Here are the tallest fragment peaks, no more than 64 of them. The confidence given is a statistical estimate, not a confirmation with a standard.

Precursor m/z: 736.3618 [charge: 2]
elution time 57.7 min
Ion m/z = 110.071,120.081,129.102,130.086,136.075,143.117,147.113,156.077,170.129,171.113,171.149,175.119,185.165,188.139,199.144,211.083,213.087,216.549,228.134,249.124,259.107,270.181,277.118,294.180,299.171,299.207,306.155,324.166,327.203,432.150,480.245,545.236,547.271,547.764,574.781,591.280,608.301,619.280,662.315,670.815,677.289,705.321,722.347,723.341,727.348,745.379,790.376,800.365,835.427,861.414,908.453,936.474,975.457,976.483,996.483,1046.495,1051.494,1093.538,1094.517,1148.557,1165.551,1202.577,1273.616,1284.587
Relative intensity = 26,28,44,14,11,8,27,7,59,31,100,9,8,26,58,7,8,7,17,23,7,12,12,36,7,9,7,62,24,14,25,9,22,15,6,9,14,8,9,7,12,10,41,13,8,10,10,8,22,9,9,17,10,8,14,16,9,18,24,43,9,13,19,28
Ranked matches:
1. LGH[+15.9949]PDTLNQGEFK (prob. 90%)
Calculated monoisotopic mass: 1470.7103 Da
Mass error: -0.9 ppm
Intensity explained: 51%
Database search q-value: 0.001
Annotation: 110.071 -> H immonium; 120.081 -> F immonium; 129.102 -> y_1-H2O; 130.086 -> y_1-NH3; 143.117 -> a_2; 147.113 -> y_1; 171.113 -> b_2; 211.083 -> GH[+15.9949] internal; 213.087 -> PD internal; 228.134 -> LN internal; 249.124 -> EF-CO internal; 259.107 -> EF-H2O internal; 277.118 -> EF internal; 294.180 -> y_2; 306.155 -> b_3-H2O; 324.166 -> b_3; 480.245 -> y_4; 574.781 -> y_10²⁺; 591.280 -> y_5-NH3; 608.301 -> y_5; 619.280 -> b_6-H2O; 670.815 -> y_12-H2O²⁺; 705.321 -> y_6-NH3; 722.347 -> y_6; 727.348 -> p-H2O²⁺; 835.427 -> y_7; 936.474 -> y_8; 975.457 -> b_9-NH3; 1051.494 -> y_9; 1148.557 -> y_10; 1284.587 -> y_11-NH3

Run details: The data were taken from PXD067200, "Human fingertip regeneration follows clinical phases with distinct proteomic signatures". The sample comes from Homo sapiens. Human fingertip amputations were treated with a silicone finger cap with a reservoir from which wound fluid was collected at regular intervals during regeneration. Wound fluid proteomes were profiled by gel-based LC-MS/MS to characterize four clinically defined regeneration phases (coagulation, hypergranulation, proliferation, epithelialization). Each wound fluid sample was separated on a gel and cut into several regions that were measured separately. Recorded for this sample: material: wound fluid; clinical group: fingertip amputation wound; treatment: silicone finger cap. Digestion was done with trypsin. Which instrument? Q Exactive HF.